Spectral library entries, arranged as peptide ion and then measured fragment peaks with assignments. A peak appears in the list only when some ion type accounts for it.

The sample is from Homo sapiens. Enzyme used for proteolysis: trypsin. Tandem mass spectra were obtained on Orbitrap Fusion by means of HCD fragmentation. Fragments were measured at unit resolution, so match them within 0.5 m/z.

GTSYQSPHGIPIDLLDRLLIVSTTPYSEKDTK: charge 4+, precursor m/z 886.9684
129.2 15 y1-H2O
136.1 13 Y immonium
147.1 7 y1
159.0 9 b2
228.2 8 b3-H2O
248.2 35 y2
345.1 7 y3-H2O
363.2 7 y3
484.4 56 y8^2
491.2 7 y4
585.5 8 y10^2
620.2 11 y5
624.4 7 b6
629.2 7 y11^2
707.4 21 y6
870.3 21 y7
967.5 100 y8
968.5 62 y8+i
974.8 17 y26^3 or y17-H2O^2
1028.5 24 b10
1039.3 49 b19^2
1095.5 38 b20^2
1256.6 14 y11
Confidence: 0.99